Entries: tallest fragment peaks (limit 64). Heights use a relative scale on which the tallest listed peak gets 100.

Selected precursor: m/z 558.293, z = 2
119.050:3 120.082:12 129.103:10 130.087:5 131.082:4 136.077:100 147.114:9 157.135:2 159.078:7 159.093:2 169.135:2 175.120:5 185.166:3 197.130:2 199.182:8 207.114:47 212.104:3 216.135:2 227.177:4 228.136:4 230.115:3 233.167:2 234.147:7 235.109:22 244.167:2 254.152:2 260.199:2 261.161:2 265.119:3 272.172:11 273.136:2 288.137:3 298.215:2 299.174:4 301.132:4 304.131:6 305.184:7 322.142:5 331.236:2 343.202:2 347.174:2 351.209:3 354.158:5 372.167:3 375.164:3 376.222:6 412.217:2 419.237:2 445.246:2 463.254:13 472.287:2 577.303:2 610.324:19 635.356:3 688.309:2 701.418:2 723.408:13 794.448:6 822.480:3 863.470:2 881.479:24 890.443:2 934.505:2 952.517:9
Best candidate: YASALFSAASK (prob. 0.99)
Elemental formula: C51H78N12O16 | Calculated monoisotopic mass: 1114.5659 Da | Matched intensity: 77% | Bonds covered: 10 of 10 | Protein: Oligomycin sensitivity conferral protein (733114, Q1HPX3) | Taxon: Bombyx mori
Fragment matches: {"147.114": "y1", "234.147": "y2", "305.184": "y3", "376.222": "y4", "463.254": "y5", "610.324": "y6", "723.408": "y7", "794.448": "y8", "881.479": "y9", "952.517": "y10", "235.109": "b2", "322.142": "b3", "129.103": "y1-H2O", "130.087": "y1-NH3", "216.135": "y2-H2O", "445.246": "y5-H2O", "863.470": "y9-H2O", "934.505": "y10-H2O", "304.131": "b3-H2O", "207.114": "a2", "131.082": "int. AS-CO", "159.078": "int. AS", "212.104": "int. ASA-H2O", "230.115": "int. ASA", "233.167": "int. LF-CO", "261.161": "int. LF", "343.202": "int. ASAL", "120.082": "imm(F)", "136.077": "imm(Y)"}

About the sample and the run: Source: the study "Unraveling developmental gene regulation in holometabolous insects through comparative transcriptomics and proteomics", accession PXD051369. In terms of species, the sample is from Bombyx mori. Digestion enzyme: trypsin. Recorded with HCD fragmentation (instrument: Orbitrap Exploris 480).